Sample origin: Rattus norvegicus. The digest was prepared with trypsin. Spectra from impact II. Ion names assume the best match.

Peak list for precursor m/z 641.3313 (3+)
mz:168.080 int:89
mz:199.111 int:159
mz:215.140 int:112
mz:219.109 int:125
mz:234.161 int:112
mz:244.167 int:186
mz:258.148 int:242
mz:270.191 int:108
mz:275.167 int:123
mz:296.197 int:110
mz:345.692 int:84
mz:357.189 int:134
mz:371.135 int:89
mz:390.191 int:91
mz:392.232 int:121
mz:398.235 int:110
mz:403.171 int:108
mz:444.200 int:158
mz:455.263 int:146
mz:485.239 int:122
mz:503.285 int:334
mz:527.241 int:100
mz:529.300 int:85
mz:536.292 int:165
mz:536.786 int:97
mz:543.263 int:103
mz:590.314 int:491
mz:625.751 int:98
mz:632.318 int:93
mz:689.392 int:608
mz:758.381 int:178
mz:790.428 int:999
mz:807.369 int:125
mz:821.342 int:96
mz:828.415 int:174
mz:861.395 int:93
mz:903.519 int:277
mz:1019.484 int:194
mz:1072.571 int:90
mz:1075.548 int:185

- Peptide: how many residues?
  It has 19 residues.

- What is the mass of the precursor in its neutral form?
  1920.972 Da. Working: subtract the proton mass 1.00728 from the m/z, then multiply by 3.

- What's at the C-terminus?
  Lysine [K].

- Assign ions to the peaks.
  y2 +QK 275.17
y3 +D 390.19
y4 +L 503.29
y5 +S 590.31
y6 +V 689.39
y7 +T 790.43
y8 +I 903.52
y10 +N(+0.98)G 1075.55
b4 398.24
b5 +G 455.26
b11 1019.48
y2-NH3 258.15
b8-H2O 758.38
internal IT 215.14

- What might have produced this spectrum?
  - VVAQGFSSAN(+0.98)GITVSLDQK [0.95]

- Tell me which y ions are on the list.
  y2, y3, y4, y5, y6, y7, y8 and y10.

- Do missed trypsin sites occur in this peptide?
  None were missed.

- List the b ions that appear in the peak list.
  b4, b5 and b11.

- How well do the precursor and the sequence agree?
  Referenced to the computed m/z of 641.3337, the error is -3.7 ppm.